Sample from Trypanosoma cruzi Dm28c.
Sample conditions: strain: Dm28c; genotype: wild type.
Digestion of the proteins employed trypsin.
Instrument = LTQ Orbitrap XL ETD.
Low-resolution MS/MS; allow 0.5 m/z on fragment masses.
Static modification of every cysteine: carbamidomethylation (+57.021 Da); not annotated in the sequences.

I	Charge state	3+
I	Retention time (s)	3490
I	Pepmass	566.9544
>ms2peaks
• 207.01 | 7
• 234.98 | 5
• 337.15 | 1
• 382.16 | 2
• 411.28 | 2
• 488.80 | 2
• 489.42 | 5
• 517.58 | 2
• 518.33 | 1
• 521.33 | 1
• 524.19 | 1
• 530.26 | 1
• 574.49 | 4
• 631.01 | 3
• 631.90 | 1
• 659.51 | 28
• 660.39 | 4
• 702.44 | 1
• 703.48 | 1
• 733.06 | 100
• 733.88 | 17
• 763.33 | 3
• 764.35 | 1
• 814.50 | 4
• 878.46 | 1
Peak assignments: 763.33 = y6, 878.46 = y7, 574.49 = y9^2, 631.01 = y10^2, 659.51 = y11^2, 733.06 = y12^2, 814.50 = y13^2, 234.98 = b2, 382.16 = b3, 207.01 = a2, 764.35 = y6+i
Proposed peptides: {"AYFGLLRDPFNEEK": 0.99}
PTMs: none
Chemical formula: C79H115N19O23
Calculated monoisotopic mass: 1697.8413 Da
Mass error: +0.0 ppm
Backbone bonds with an ion: 7 of 13
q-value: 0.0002
Protein match: Thiol-dependent reductase 1 (TCDM_06784, V5DBY4)
Location: 108-121
Protein's organism: Trypanosoma cruzi
Measured neutral mass: 1697.841 Da